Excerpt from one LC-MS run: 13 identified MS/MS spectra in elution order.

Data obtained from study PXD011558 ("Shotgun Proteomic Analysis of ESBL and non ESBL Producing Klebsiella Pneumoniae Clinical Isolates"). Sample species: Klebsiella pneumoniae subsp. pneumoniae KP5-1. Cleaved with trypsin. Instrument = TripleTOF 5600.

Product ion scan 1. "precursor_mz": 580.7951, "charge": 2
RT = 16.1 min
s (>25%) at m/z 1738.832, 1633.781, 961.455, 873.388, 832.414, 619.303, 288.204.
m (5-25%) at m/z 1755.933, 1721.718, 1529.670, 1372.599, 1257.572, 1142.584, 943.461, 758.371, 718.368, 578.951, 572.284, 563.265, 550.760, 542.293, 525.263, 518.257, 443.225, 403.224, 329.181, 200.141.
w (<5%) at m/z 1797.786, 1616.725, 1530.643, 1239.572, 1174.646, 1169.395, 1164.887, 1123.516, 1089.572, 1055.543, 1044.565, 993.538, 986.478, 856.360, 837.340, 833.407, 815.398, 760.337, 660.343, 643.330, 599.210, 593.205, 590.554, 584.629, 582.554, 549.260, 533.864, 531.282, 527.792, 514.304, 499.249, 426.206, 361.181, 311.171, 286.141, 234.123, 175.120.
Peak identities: 175.120 y1 | 200.141 b2 | 288.204 y2 | 311.171 b3-H2O | 329.181 b3 | 403.224 y3 | 426.206 b4-NH3 | 443.225 b4 | 514.304 a5 | 518.257 y4 | 525.263 b5-NH3 | 542.293 b5 | 572.284 precursor-NH3^2 | 619.303 y5 | 643.330 b6 | 718.368 y6 | 758.371 b7 | 815.398 y7-NH3 | 832.414 y7 | 833.407 y7+i | 856.360 b8-NH3 | 873.388 b8 | 943.461 y8-H2O | 961.455 y8 | 986.478 b9 | 1089.572 y9
Ranking: {"AKENVTDDLR": 0.99}
PTMs: none
Calculated mass: 1159.5833 Da
Order not shown by the fragments: none

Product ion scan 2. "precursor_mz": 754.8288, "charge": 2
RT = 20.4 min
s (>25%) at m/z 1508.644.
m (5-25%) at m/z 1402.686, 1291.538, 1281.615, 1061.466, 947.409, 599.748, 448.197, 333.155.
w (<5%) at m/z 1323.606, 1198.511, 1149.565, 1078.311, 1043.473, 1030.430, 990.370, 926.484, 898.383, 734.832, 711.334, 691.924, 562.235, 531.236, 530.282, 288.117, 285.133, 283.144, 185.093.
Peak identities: 283.144 a2 | 448.197 b3 | 531.236 b9^2 | 562.235 b4 | 599.748 y11^2 | 947.409 y9 | 1043.473 b9-H2O | 1061.466 b9 | 1198.511 y11 | 1291.538 b11 | 1508.644 precursor
Ranking: {"YFHNGGQWADDAK": 0.90}
PTMs: none
Calculated mass: 1507.6480 Da
Order not shown by the fragments: Y1-F2, G5-A9, A12-K13

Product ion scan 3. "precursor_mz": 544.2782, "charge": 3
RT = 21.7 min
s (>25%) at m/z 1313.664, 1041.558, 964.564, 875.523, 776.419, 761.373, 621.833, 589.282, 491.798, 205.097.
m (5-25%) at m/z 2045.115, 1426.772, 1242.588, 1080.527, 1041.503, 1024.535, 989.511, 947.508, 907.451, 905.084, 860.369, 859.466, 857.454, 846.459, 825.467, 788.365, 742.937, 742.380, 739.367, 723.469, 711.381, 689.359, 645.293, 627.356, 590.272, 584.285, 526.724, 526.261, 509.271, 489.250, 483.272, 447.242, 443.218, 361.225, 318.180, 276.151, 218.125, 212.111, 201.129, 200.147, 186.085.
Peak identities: 205.097 b2 | 318.180 b3 | 589.282 y5 | 590.272 b6 | 621.833 y11^2 | 742.380 y14^2 | 1024.535 b10-H2O | 1041.558 y9 | 1242.588 y11 | 1313.664 y12 | 1426.772 y13
Ranking: {"FGIASNPNLKPEESK": 0.90}
PTMs: none
Calculated mass: 1629.8362 Da
Order not shown by the fragments: S5-N6, P7-K10, P11-K15

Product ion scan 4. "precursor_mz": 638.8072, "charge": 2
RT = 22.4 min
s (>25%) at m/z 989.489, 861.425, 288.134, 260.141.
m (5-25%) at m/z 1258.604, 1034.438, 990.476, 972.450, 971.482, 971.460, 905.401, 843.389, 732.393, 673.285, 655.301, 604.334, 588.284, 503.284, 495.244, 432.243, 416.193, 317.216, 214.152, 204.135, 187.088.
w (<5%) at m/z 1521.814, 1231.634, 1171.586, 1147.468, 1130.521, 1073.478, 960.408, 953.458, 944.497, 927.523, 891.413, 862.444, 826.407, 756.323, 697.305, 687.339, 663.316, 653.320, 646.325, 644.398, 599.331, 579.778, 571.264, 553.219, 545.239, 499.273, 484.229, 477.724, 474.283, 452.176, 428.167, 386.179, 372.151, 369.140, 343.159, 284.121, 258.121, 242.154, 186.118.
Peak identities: 204.135 y2 | 260.141 a2 | 288.134 b2 | 317.216 y3 | 416.193 b3 | 432.243 y4 | 495.244 y9^2 | 503.284 y5 | 545.239 b4 | 579.778 y10-NH3^2 | 588.284 y10^2 | 604.334 y6 | 655.301 b5-H2O | 673.285 b5 | 732.393 y7 | 756.323 b6-H2O | 843.389 y8-H2O | 861.425 y8 | 960.408 b8 | 971.482 y9-H2O | 972.450 y9-NH3 | 989.489 y9 | 990.476 y9+i | 1073.478 b9 | 1130.521 b10
Ranking: {"TWQEQTADLGK": 0.99}
PTMs: none
Calculated mass: 1275.6095 Da
Order not shown by the fragments: none

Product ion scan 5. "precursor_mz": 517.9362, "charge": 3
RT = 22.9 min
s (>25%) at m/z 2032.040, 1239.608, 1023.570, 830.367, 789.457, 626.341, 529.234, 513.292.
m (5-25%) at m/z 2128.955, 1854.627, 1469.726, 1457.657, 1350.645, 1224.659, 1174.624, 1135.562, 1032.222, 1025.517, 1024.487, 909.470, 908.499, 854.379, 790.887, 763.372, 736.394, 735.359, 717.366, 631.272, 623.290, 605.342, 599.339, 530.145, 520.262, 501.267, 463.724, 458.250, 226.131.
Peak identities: 463.724 b8^2 | 520.262 b9^2 | 529.234 b5 | 735.359 a7 | 736.394 int(PHYLPQ) | 763.372 b7 | 789.457 y6 | 909.470 y7-NH3 | 1023.570 y8 | 1135.562 y9-NH3
Ranking: {"RGDAEPHYLPQLR": 0.90}
PTMs: none
Calculated mass: 1550.7954 Da
Order not shown by the fragments: R1-E5, P6-H7, P10-R13

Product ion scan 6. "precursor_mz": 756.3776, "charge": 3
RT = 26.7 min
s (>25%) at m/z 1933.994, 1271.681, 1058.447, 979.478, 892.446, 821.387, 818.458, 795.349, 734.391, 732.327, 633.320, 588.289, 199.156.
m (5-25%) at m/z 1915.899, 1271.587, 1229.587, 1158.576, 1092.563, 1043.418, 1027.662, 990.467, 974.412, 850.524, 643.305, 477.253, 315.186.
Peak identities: 477.253 y4 | 588.289 b11^2 | 633.320 y6 | 732.327 b7-H2O | 734.391 y7 | 821.387 y8 | 892.446 y9 | 979.478 y10 | 1092.563 y11 | 1158.576 b11-NH3 | 1271.681 b12-NH3
Ranking: {"QAQDGHLPTLNLSASTGVSNTR": 0.90}
PTMs: none
Calculated mass: 2266.1302 Da
Order not shown by the fragments: Q1-N11, G17-V18, S19-R22

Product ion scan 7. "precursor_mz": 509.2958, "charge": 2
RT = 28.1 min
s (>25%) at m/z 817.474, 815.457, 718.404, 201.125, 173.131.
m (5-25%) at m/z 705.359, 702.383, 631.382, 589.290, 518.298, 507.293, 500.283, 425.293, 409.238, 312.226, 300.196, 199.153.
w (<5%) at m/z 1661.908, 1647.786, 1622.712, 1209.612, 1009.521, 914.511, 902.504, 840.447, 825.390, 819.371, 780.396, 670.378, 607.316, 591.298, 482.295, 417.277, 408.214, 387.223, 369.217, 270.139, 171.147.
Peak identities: 173.131 a2 | 201.125 b2 | 300.196 b3 | 369.217 b4-H2O | 387.223 b4 | 409.238 y7^2 | 482.295 b5-H2O | 500.283 precursor-H2O^2 | 518.298 y4 | 631.382 y5 | 718.404 y6 | 817.474 y7
Ranking: {"SIVSIELTR": 0.99}
PTMs: none
Calculated mass: 1016.5866 Da
Order not shown by the fragments: S1-I2, E6-R9

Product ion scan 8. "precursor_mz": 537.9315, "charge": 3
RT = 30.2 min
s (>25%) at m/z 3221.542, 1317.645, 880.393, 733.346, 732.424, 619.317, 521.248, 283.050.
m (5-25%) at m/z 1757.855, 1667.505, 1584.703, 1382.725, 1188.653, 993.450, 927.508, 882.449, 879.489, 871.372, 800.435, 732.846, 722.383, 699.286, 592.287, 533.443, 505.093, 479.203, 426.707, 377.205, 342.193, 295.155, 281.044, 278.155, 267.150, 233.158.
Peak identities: 278.155 y2 | 619.317 y5 | 732.424 y6 | 732.846 y12^2 | 733.346 b6 | 879.489 y7 | 880.393 b7 | 993.450 b8 | 1317.645 b11-NH3
Ranking: {"FRNDEAFLNQVMK": 0.90}
PTMs: none
Calculated mass: 1610.7875 Da
Order not shown by the fragments: R2-A6, N9-V11, M12-K13

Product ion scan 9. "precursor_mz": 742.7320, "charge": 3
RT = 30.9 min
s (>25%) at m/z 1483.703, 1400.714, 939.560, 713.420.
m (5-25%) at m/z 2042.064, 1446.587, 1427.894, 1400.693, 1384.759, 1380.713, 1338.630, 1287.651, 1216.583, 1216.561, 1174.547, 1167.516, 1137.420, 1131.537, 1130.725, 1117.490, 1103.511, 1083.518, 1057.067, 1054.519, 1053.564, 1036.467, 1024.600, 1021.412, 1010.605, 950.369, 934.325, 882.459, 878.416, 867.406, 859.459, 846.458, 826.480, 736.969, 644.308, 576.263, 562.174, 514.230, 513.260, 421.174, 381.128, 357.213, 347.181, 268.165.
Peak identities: 268.165 int(PAV) | 347.181 y3 | 357.213 y7^2 | 421.174 int(GEYA) | 513.260 b5 | 644.308 b12^2 | 713.420 y7 | 826.480 y8 | 882.459 b17-NH3^2 | 939.560 y9 | 1010.605 y10 | 1036.467 b10-NH3 | 1057.067 y20^2 | 1216.583 b11 | 1287.651 b12 | 1400.714 b13 | 2042.064 y19
Ranking: {"LAVDNKPEGEYAIIPAVVAEK": 0.90}
PTMs: none
Calculated mass: 2225.1943 Da
Order not shown by the fragments: V3-N5, K6-Y11, P15-V18, A19-K21

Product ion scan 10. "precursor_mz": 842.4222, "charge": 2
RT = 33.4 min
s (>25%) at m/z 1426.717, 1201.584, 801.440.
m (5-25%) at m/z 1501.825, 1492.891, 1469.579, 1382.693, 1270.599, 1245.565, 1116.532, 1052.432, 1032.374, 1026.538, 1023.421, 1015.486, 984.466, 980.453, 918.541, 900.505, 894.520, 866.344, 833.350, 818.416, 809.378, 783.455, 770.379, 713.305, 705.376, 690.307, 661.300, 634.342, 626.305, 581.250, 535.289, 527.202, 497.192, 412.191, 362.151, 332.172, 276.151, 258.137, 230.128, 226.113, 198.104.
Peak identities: 226.113 int(PQ) | 230.128 a2 | 412.191 int(WPQ) | 801.440 y8 | 900.505 y9 | 980.453 b8 | 1426.717 y13
Ranking: {"AWPQWDVPGGQLTTK": 0.90}
PTMs: none
Calculated mass: 1682.8417 Da
Order not shown by the fragments: A1-W2, P3-D6, G9-K15

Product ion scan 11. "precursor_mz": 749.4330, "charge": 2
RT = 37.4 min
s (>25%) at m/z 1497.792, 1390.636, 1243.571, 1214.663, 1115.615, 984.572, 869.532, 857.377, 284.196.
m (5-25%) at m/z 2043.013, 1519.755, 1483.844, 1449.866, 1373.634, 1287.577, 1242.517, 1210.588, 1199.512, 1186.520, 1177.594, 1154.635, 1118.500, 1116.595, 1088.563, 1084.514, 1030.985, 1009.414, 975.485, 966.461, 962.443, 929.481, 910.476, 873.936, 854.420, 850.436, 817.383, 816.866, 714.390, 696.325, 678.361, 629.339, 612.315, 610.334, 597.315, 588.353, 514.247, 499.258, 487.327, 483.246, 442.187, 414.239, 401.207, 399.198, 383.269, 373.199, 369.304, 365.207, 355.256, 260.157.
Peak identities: 284.196 b3 | 383.269 b4 | 487.327 y4 | 588.353 y5 | 629.339 b6 | 869.532 y8 | 910.476 b9 | 984.572 y9 | 1115.615 y10 | 1214.663 y11
Ranking: {"LGIVMDPIATINIK": 0.90}
PTMs: none
Calculated mass: 1496.8636 Da
Order not shown by the fragments: L1-I3, P7-A9, I11-K14

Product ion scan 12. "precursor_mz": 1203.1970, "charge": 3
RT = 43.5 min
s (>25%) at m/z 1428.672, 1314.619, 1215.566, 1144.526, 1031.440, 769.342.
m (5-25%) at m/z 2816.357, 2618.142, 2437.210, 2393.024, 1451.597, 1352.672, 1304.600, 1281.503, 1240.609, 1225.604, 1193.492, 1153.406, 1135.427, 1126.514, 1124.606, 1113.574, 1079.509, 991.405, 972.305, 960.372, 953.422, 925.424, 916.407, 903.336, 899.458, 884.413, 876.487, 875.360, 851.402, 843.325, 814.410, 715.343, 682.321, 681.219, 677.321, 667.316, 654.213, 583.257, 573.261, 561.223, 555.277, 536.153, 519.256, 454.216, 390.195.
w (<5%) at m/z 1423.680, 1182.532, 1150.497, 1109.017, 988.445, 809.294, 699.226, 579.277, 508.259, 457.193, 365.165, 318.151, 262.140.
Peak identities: 390.195 y3 | 519.256 y4 | 536.153 b5 | 681.219 b6-H2O | 682.321 y5 | 699.226 b6 | 769.342 y6 | 884.413 y15^2 | 903.336 b8 | 916.407 y7 | 972.305 b9-H2O | 1031.440 y8 | 1126.514 y9-H2O | 1135.427 b10-H2O | 1144.526 y9 | 1153.406 b10 | 1215.566 y10 | 1281.503 b12 | 1314.619 y11 | 1428.672 y12 | 1451.597 b14 | 2393.024 b22 | 2437.210 y22-H2O
Ranking: {"SDMSDYGFSYGAGLQFNPIENVALDFSYEQSR": 0.99}
PTMs: none
Calculated mass: 3606.5885 Da
Order not shown by the fragments: S1-D5, G7-F8, S9-Y10, G11-A12, G13-L14, Q15-N17, P18-E20, Q30-R32

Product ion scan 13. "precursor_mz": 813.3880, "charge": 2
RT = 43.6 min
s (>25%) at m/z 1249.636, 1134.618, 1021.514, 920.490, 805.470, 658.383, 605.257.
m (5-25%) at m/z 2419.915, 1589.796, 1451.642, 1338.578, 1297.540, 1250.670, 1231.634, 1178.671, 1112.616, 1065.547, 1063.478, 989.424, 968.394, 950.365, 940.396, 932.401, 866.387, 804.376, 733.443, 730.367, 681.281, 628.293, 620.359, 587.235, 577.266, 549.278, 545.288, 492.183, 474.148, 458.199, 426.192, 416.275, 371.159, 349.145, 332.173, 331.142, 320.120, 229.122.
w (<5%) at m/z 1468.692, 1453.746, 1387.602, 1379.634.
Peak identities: 229.122 int(DL) | 320.120 int(DGF) | 416.275 y3 | 474.148 b5-H2O | 492.183 b5 | 545.288 y4 | 577.266 a6 | 587.235 b6-H2O | 605.257 b6 | 658.383 y5 | 804.376 precursor-H2O^2 | 805.470 y6 | 920.490 y7 | 940.396 a9 | 950.365 b9-H2O | 968.394 b9 | 1021.514 y8 | 1063.478 b10-H2O | 1134.618 y9 | 1231.634 y10-H2O | 1249.636 y10 | 1338.578 b12 | 1379.634 y11-NH3 | 1451.642 b13 | 1453.746 y12
Ranking: {"GDGFDLTDFLEQLR": 0.99}
PTMs: none
Calculated mass: 1624.7733 Da
Order not shown by the fragments: G1-D2, G3-F4